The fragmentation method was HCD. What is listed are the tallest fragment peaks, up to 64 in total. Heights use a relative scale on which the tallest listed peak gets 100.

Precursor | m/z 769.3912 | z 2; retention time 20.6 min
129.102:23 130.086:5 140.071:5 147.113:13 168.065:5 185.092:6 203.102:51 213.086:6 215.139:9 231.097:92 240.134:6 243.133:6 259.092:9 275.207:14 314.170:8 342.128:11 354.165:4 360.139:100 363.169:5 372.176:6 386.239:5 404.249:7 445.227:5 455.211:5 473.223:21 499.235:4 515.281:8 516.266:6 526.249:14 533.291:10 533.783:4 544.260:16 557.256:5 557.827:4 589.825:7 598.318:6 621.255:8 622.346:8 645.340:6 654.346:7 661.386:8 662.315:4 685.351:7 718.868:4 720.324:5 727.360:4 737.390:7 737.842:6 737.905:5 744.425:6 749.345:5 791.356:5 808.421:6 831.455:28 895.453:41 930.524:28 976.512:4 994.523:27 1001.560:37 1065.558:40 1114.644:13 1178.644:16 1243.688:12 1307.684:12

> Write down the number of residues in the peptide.
A total of 13 residues.

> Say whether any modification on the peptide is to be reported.
Yes (oxidation on M8).

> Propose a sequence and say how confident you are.
TEELAVSM[Oxidation]KEEKK
Chance of being right: 99%

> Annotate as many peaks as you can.
129.102 -> y1-H2O, 130.086 -> y1-NH3, 147.113 -> y1, 203.102 -> a2, 213.086 -> b2-H2O, 215.139 -> internal EL-CO, 231.097 -> b2, 243.133 -> internal EL, 259.092 -> internal EE, 275.207 -> y2, 314.170 -> internal ELA, 342.128 -> b3-H2O, 354.165 -> internal EEL-H2O, 360.139 -> b3, 363.169 -> internal SM[Oxidation]K, 372.176 -> internal EEL, 386.239 -> y3-H2O, 404.249 -> y3, 445.227 -> a4, 455.211 -> b4-H2O, 473.223 -> b4, 515.281 -> y4-H2O, 516.266 -> y4-NH3, 526.249 -> b5-H2O, 533.291 -> y4, 544.260 -> b5, 557.827 -> y10-CH4SO^2, 589.825 -> y10^2, 622.346 -> y11-CH4SO^2, 645.340 -> y11-H2O^2, 654.346 -> y11^2, 661.386 -> y5, 718.868 -> y12^2, 737.390 -> prec-CH4SO^2, 744.425 -> y6-CH4SO, 808.421 -> y6, 831.455 -> y7-CH4SO, 895.453 -> y7, 930.524 -> y8-CH4SO, 976.512 -> y8-H2O, 994.523 -> y8, 1001.560 -> y9-CH4SO, 1065.558 -> y9, 1114.644 -> y10-CH4SO, 1178.644 -> y10, 1243.688 -> y11-CH4SO, 1307.684 -> y11

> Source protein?
Neurofilament medium polypeptide (NEFM, P07197), residues 477 to 489.

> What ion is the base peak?
You are looking at b3 at m/z 360.139, which corresponds to the first 3 residues (TEE), charge 1+.

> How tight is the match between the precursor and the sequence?
Theory gives m/z 769.3925; the error is then -1.7 ppm.